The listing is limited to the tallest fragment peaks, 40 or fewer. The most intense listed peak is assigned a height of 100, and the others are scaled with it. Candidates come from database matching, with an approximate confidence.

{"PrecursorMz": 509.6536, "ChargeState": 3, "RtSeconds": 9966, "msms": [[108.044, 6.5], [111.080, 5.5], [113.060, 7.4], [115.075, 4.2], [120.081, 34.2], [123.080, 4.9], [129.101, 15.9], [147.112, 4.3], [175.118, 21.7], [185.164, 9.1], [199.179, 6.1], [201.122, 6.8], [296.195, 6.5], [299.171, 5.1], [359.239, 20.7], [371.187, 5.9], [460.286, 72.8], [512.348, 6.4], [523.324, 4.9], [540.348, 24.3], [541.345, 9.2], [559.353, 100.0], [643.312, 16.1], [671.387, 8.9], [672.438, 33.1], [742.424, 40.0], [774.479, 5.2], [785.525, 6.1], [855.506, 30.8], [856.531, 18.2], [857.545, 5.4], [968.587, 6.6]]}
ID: KLANIMALIVTLAR 0.99
Mods: none | Protein match: E3 ubiquitin-protein ligase BRE1 (BRE1, Q07457) | Location: 65-78 | Organism: Saccharomyces cerevisiae | Precursor neutral mass: 1525.939 Da | Order not fixed by the main ion series: K1-I5, L12-A13
Peak identities: 175.118 y(1) | 359.239 y(3) | 460.286 y(4) | 559.353 y(5) | 672.438 y(6) | 785.525 y(7) | 540.348 b(5) | 671.387 b(6) | 742.424 b(7) | 855.506 b(8) | 968.587 b(9) | 541.345 y(5)-18 | 296.195 b(3)-17 | 523.324 b(5)-17 | 201.122 internal VT | 299.171 internal LAN

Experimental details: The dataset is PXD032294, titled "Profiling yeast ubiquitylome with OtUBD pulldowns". Species of origin: Saccharomyces cerevisiae. Conditions of this sample: material: whole cell lysate, affinity pulldown eluate; medium: YPD; time: mid-exponential phase. Protease: trypsin. Data were collected on Q Exactive.